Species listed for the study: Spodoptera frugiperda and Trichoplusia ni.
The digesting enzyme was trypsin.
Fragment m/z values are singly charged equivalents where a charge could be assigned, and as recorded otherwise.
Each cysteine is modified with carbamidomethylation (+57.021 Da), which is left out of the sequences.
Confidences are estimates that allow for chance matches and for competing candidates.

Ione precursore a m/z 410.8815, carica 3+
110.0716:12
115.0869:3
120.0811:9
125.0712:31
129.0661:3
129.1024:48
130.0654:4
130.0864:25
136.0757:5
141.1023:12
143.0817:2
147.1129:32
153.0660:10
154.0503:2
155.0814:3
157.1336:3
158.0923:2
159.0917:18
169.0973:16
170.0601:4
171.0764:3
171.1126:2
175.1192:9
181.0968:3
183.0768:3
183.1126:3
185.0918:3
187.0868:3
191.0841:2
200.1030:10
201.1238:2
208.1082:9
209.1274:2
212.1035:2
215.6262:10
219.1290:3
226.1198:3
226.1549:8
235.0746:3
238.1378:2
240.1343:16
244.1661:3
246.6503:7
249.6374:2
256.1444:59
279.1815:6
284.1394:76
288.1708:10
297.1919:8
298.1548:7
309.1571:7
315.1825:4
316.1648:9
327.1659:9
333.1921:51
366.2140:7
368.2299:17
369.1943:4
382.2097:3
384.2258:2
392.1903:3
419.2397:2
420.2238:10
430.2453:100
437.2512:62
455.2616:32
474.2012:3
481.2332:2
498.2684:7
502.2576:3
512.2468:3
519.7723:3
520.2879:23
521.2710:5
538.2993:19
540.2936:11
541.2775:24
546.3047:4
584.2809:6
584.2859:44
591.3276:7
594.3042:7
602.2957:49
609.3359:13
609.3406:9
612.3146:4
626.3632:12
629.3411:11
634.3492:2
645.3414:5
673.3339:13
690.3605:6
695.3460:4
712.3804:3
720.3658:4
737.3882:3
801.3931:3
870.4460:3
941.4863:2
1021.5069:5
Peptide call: KPAASM(+15.99)AQPWK (high)
Modifications: oxidation on M6
Monoisotopic mass: 1229.6227 Da
Mass error: -0.0 ppm
Explained intensity: 73%
Bonds covered: 9 of 10
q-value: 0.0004
Residues the ladder does not order: K1-P2
Peak annotations: 115.09 = int AA-CO; 129.10 = y1-H2O+; 130.09 = y1-NH3+; 141.10 = int PA-CO; 143.08 = int AA; 147.11 = y1+; 159.09 = imm(W); 169.10 = int PA; 200.10 = int AQ; 209.13 = b2-NH3+; 215.63 = y3++; 219.13 = b5-H2O++; 226.12 = int QP; 226.15 = b2+; 235.07 = int SM(+15.99); 240.13 = int PAA; 256.14 = int PW-CO; 279.18 = b3-H2O+; 284.14 = int PW; 297.19 = b3+; 315.18 = y2-H2O+; 316.16 = y2-NH3+; 327.17 = int PAAS; 333.19 = y2+; 368.23 = b4+; 392.19 = b8-H2O++; 430.25 = y3+; 437.25 = b5-H2O+; 455.26 = b5+; 474.20 = int PAASM(+15.99); 538.30 = b6-CH4SO+; 540.29 = y4-H2O+; 541.28 = y4-NH3+; 584.29 = b6-H2O+; 602.30 = b6+; 609.34 = b7-CH4SO+; 612.31 = y5-NH3+; 629.34 = y5+; 645.34 = a7+; 673.33 = b7+; 712.38 = y6-CH4SO+; 801.39 = b8+; 870.45 = y8-CH4SO+; 941.49 = y9-CH4SO+